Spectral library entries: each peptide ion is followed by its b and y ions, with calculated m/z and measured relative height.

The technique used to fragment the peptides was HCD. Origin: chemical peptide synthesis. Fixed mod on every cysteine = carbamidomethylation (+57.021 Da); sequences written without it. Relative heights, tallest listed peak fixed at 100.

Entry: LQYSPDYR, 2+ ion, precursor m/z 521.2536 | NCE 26
175.1190:7 <y1>, 242.1499:63 <b2>, 275.6346:4 <y4(2+)>, 319.1506:2 <y5(2+)>, 338.1823:25 <y2>, 405.2133:6 <b3>, 453.2092:1 <y3>, 464.7116:5 <y7(2+)>, 492.2453:5 <b4>, 550.2620:18 <y4>,
637.2940:27 <y5>, 800.3574:100 <y6>, 928.4159:3 <y7>

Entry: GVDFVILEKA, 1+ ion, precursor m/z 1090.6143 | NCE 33
157.0972:8 <b2>, 218.1499:32 <y2>, 272.1241:71 <b3>, 347.1925:13 <y3>, 419.1925:100 <b4>, 460.2766:26 <y4>, 518.2609:87 <b5>, 573.3607:22 <y5>, 631.3450:35 <b6>, 672.4291:3 <y6>,
744.4291:7 <b7>, 819.4974:3 <y7>, 873.4716:3 <b8>, 934.5244:2 <y8>

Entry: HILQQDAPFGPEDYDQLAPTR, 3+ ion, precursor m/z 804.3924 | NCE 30
175.1190:17 <y1>, 251.1503:18 <b2>, 276.1666:3 <y2>, 364.2343:13 <b3>, 368.1928:6 <b6(2+)>, 373.2194:100 <y3>, 403.7114:10 <b7(2+)>, 444.2565:71 <y4>, 452.2378:6 <b8(2+)>, 492.2929:14 <b4>,
554.2827:5 <b10(2+)>, 557.3406:27 <y5>, 620.3515:6 <b5>, 652.8095:32 <y11(2+)>, 681.3203:9 <y12(2+)>, 685.3992:30 <y6>, 735.3784:25 <b6>, 754.8544:3 <y13(2+)>, 800.4261:36 <y7>, 803.3808:26 <y14(2+)>,
806.4155:93 <b7>, 963.4894:23 <y8>, 984.4603:5 <b17(2+)>, 1019.9789:3 <b18(2+)>, 1050.5367:24 <b9>, 1078.5164:26 <y9>, 1107.5582:23 <b10>, 1207.5590:10 <y10>, 1304.6117:22 <y11>, 1361.6332:17 <y12>,
1448.6804:3 <b13>, 1508.7015:6 <y13>

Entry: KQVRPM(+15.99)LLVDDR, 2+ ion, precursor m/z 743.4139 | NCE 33
175.1190:44 <y1>, 290.1459:100 <y2>, 405.1729:3 <y3>, 491.7970:2 <b8(2+)>, 512.3303:7 <b4>, 598.8446:1 <b10(2+)>, 617.3253:1 <y5>, 730.4094:1 <y6>, 974.4976:3 <y8>, 982.5866:1 <b8>,
1081.6550:1 <b9>, 1196.6820:27 <b10>, 1311.7090:7 <b11>

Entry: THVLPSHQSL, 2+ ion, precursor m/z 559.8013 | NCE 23
110.0706:1 <Imm-H>, 132.1019:2 <y1>, 219.1339:3 <y2>, 239.1139:100 <b2>, 338.1823:72 <b3>, 347.1925:12 <y3>, 386.7086:4 <b7(2+)>, 450.7379:78 <b8(2+)>, 451.2664:53 <b4>, 484.2514:6 <y4>,
494.2540:47 <b9(2+)>, 509.2774:20 <y9(2+)>, 548.3191:1 <b5>, 571.2834:3 <y5>, 635.3511:2 <b6>, 668.3362:83 <y6>, 772.4100:17 <b7>, 781.4203:61 <y7>, 880.4887:79 <y8>, 900.4686:2 <b8>

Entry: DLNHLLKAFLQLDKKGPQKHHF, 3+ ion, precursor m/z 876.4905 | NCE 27
166.0863:7 <y1>, 303.1452:100 <y2>, 343.1612:8 <b3>, 440.2041:35 <y3>, 480.2201:33 <b4>, 489.7670:12 <y8(2+)>, 553.8145:87 <y9(2+)>, 593.3042:46 <b5>, 703.9114:11 <b12(2+)>, 706.3882:32 <b6>,
761.4248:30 <b13(2+)>, 788.4413:11 <y13(2+)>, 793.4104:37 <y6>, 825.4723:32 <b14(2+)>, 834.4832:11 <b7>, 850.4318:60 <y7>, 861.9756:12 <y14(2+)>, 889.5198:61 <b15(2+)>, 897.4941:36 <y15(2+)>, 918.0305:26 <b16(2+)>,
961.5416:55 <y16(2+)>, 978.5268:31 <y8>, 1018.0836:91 <y17(2+)>, 1074.6256:56 <y18(2+)>, 1094.6337:42 <b19(2+)>, 1106.6218:17 <y9>, 1143.1552:17 <y19(2+)>, 1163.1631:24 <b20(2+)>

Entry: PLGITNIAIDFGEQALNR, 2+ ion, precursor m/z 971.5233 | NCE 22
175.1190:14 <y1>, 211.1441:10 <b2>, 268.1656:20 <b3>, 289.1619:21 <y2>, 381.2496:44 <b4>, 402.2459:14 <y3>, 473.2831:16 <y4>, 482.2973:22 <b5>, 596.3402:28 <b6>, 601.3416:16 <y5>,
709.4243:88 <b7>, 730.3842:9 <y6>, 780.4614:37 <b8>, 787.4057:31 <y7>, 866.4548:9 <y16(2+)>, 893.5455:47 <b9>, 922.9969:3 <y17(2+)>, 934.4741:50 <y8>, 1008.5724:35 <b10>, 1049.5011:83 <y9>,
1155.6409:10 <b11>, 1162.5851:44 <y10>, 1233.6222:100 <y11>, 1341.7048:4 <b13>, 1346.7063:12 <y12>, 1460.7493:15 <y13>, 1469.7634:6 <b14>, 1540.8005:4 <b15>, 1561.7969:28 <y14>, 1653.8846:4 <b16>,
1731.9025:4 <y16>